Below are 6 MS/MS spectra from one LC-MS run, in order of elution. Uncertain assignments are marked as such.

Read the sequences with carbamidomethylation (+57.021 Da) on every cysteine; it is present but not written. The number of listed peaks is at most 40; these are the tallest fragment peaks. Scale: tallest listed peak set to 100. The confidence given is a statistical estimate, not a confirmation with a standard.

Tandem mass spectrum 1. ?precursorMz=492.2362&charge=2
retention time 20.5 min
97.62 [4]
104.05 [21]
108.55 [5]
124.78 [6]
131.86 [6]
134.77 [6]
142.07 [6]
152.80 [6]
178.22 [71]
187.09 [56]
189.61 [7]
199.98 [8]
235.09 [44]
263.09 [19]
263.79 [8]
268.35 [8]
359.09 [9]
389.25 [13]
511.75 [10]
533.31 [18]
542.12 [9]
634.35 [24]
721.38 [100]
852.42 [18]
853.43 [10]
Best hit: MMSTGSK(gg)K
P(correct): 55%
Competing matches: MMSTGSKK(gg) - 45%
Fragment ions (best match): imm M at 104.05, a2 at 235.09, b2 at 263.09, y2 at 389.25, y4 at 533.31, y5 at 634.35, y6 at 721.38, y7 at 852.42

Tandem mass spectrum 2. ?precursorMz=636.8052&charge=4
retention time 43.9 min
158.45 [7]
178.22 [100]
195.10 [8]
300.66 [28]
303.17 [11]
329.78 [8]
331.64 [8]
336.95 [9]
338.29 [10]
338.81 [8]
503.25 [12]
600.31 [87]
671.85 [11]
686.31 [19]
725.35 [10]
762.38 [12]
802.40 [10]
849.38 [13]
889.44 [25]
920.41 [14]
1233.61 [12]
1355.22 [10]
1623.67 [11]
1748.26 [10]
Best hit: GKADGGAEYATYQTK(gg)STTPAEQR
P(correct): 90%
Competing matches: n/a
Elemental formula: C106H166N32O41; Calculated monoisotopic mass: 2543.1888 Da; Mass error: +1.1 ppm; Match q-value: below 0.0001
Fragment ions: y5++ at 300.66, y2 at 303.17, y4 at 503.25, y5 at 600.31, y11-H2O++ at 671.85, b8 at 686.31, y12++ at 762.38, y7 at 802.40, b9 at 849.38, y8 at 889.44, b10 at 920.41

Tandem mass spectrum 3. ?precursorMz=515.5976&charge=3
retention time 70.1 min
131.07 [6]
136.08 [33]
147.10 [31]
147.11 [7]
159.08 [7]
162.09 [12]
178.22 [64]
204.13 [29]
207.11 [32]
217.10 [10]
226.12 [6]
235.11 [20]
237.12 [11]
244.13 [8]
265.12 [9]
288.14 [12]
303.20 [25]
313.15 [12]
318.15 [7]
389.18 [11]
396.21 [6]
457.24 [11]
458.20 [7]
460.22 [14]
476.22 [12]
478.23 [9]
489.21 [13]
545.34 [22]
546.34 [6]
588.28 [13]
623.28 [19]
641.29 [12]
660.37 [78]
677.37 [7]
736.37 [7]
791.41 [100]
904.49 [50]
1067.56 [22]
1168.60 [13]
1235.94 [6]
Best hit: FSAATYLMDK(gg)VGK
P(correct): 99%
Competing matches: n/a
Elemental formula: C69H109N17O21S; Calculated monoisotopic mass: 1543.7705 Da; Mass error: +0.3 ppm; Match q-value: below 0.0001
Fragment ions: imm Y at 136.08, y1 at 147.11, internal SA at 159.08, y2 at 204.13, a2 at 207.11, b2-H2O at 217.10, internal AAT-H2O at 226.12, b2 at 235.11, internal TY-CO at 237.12, internal AAT at 244.13, internal TY at 265.12, b3-H2O at 288.14, y3 at 303.20, y6++ at 396.21, internal DK(gg)V at 457.24, b5-H2O at 460.22, b5 at 478.23, internal MDK(gg) at 489.21, y4 at 545.34, internal MDK(gg)V at 588.28, b6-H2O at 623.28, b6 at 641.29, y5 at 660.37, b7-H2O at 736.37, y6 at 791.41, y7 at 904.49, y8 at 1067.56, y9 at 1168.60

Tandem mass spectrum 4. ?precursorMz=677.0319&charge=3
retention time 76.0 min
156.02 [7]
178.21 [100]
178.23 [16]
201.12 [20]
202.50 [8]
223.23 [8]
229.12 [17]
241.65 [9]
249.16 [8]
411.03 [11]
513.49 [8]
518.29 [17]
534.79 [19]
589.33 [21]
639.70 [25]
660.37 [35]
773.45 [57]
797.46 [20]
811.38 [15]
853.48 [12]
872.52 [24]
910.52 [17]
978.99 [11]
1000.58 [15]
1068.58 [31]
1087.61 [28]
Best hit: VEEEIQTLSQVLAAK(gg)EK
P(correct): 98%
Competing matches: n/a
Elemental formula: C87H149N23O32; Calculated monoisotopic mass: 2028.0739 Da; Mass error: -0.0 ppm; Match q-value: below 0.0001
Fragment ions: a2 at 201.12, b2 at 229.12, y3 at 518.29, y4 at 589.33, y5 at 660.37, y6 at 773.45, b7-H2O at 811.38, y7 at 872.52, y8 at 1000.58, y9 at 1087.61

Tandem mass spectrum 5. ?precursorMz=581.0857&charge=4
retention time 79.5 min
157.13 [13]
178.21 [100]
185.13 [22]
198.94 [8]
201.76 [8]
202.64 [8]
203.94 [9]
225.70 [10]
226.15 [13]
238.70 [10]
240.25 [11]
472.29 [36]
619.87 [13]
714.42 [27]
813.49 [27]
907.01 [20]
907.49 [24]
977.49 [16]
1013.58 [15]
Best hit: IAVPKPPSIEEFSIVK(gg)PISR
P(correct): 90%
Competing matches: n/a
Elemental formula: C107H177N27O30; Calculated monoisotopic mass: 2320.3155 Da; Mass error: -0.8 ppm; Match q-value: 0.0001
Fragment ions: a2 at 157.13, b2 at 185.13, y4 at 472.29, y5 at 714.42, y6 at 813.49, y15++ at 907.01

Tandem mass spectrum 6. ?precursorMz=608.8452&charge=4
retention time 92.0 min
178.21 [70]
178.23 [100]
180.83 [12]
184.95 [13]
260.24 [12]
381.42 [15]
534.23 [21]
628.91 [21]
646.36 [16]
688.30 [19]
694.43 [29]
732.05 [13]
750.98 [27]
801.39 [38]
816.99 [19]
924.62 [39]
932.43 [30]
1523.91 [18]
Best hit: RFDDPGLMLMGFKPLVLLK(gg)K
P(correct): 80%
Competing matches: RFDDPGLMLMGFKPLVLLKK(gg) - 5%
Fragment ions (best match): b4 at 534.23, y10++ at 628.91, b6 at 688.30, y11++ at 694.43, y12++ at 750.98, b7 at 801.39, y7 at 924.62, b8 at 932.43

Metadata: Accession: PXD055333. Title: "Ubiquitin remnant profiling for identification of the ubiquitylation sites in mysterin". Organism(s): Homo sapiens. The study maps ubiquitylation sites in the ubiquitin ligase mysterin by ubiquitin remnant (K-ε-GG) profiling. HEK293T cells transiently expressed FLAG-tagged wild-type mysterin or its RING finger, RZ finger, ATPase, or combined mutants, or an empty mock control, each in duplicate. Recorded for this sample: strain: HEK293T; material: cells; genotype: mysterin RING finger mutant (H4014N) overexpression; extract: K-ε-GG ubiquitin remnant peptide enrichment. Protease used: trypsin. Instrument = Orbitrap Fusion Lumos; fragmentation = HCD.